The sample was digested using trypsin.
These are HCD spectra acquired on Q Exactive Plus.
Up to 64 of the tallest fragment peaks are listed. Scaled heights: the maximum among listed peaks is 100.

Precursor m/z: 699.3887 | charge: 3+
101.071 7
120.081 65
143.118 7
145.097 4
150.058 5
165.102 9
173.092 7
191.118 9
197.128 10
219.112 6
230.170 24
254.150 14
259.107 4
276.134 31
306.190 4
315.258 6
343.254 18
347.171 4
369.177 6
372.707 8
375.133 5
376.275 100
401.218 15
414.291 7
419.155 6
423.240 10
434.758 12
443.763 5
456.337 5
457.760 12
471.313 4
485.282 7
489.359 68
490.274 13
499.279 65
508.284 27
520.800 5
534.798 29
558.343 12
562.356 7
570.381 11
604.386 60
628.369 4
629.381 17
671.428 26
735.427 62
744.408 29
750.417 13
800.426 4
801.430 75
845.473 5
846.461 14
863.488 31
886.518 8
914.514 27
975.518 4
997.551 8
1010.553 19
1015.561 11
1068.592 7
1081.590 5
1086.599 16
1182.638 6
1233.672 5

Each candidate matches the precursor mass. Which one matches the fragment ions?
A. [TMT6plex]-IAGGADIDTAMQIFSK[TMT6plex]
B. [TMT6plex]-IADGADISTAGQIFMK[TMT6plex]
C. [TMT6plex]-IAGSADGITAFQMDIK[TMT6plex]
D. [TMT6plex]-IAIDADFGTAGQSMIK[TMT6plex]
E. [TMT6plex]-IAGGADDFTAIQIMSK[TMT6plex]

The answer is C. b and y ions matched in the spectrum: 4 for A, 3 for B, 19 for C, 5 for D and 4 for E.

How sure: very high, 99%
Peak annotations: 101.071 = immonium Q, 120.081 = immonium F, 145.097 = internal TA-CO, 173.092 = internal TA, 191.118 = internal AF-CO, 219.112 = internal AF, 230.170 = intact tag, 276.134 = internal FQ, 315.258 = a1, 343.254 = b1, 347.171 = internal AFQ, 375.133 = internal QMD, 376.275 = y1, 414.291 = b2, 423.240 = y5-H2O(2+), 471.313 = b3, 489.359 = y2, 558.343 = b4, 604.386 = y3, 629.381 = b5, 735.427 = y4, 744.408 = b6, 801.430 = b7, 845.473 = y5-H2O, 846.461 = y5-NH3, 863.488 = y5, 886.518 = a8, 914.514 = b8, 997.551 = b9-H2O, 1010.553 = y6, 1015.561 = b9, 1068.592 = b10-H2O, 1081.590 = y7, 1086.599 = b10, 1182.638 = y8, 1233.672 = b11